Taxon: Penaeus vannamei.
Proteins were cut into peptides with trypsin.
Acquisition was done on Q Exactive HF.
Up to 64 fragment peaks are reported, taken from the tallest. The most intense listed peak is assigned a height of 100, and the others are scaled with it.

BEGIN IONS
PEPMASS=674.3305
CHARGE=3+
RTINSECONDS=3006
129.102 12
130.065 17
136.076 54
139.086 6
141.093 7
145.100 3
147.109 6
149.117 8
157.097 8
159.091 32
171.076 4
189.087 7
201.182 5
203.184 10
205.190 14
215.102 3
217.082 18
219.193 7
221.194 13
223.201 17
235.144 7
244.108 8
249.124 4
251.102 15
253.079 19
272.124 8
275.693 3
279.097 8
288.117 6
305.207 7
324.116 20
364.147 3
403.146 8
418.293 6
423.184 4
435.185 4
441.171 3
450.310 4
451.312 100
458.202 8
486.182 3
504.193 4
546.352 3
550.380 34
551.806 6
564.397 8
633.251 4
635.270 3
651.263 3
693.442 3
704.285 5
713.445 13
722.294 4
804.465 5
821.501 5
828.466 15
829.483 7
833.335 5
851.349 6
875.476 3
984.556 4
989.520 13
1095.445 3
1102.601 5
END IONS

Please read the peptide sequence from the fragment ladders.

The uncharged mass of the precursor at m/z 674.3305 (3+) is 2019.970 Da.

y series, C-terminal residue first, counted from water plus a proton (19.018):
y1 451.312: +432.294 = K(+304.21)
y2 550.380: +99.068 = V
y3 713.445: +163.065 = Y
y4 828.466: +115.021 = D
y(n) 984.556: +156.090 = a mass that would fit R, or G + V
Step from the final y ion to the whole peptide (MH+): 1036.42 = unidentified residues

b ladder, read from the N-terminal end, beginning with a proton (1.007):
b2 217.082: +216.075 = a mass that would fit D + T, or E + S
b3 288.117: +71.035 = A
b4 403.146: +115.029 = D
b5 504.193: +101.047 = T
b6 651.263: +147.070 = F
b7 722.294: +71.031 = A
b8 851.349: +129.055 = E

Across the two ladders, b 851.349 to the complement of y 984.556: 186.08 = W

These singly charged ions give only part of the sequence: <216.075>ADTFAEW<156.090>DYVK[iTRAQ8plex].

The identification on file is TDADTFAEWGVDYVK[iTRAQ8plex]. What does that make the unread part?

- TD: calculated 216.075, observed 216.075
- GV: calculated 156.090, observed 156.090
The whole peptide comes to 2019.973 Da, against 2019.970 measured.

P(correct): 99%
Fragment assignments:
129.10 → int GV-CO
136.08 → imm. Y
157.10 → int GV
159.09 → imm. W
189.09 → a2
215.10 → int VD
217.08 → b2
244.11 → int WG
249.12 → int TF
251.10 → int DY-CO
272.12 → int GVD
275.69 → y2 2+
279.10 → int DY
288.12 → b3
364.15 → int DTF
403.15 → b4
435.19 → int ADTF
451.31 → y1
458.20 → int WGVD
486.18 → b5-H2O
504.19 → b5
550.38 → y2
633.25 → b6-H2O
651.26 → b6
704.29 → b7-H2O
713.45 → y3
722.29 → b7
828.47 → y4
833.34 → b8-H2O
851.35 → b8
984.56 → y6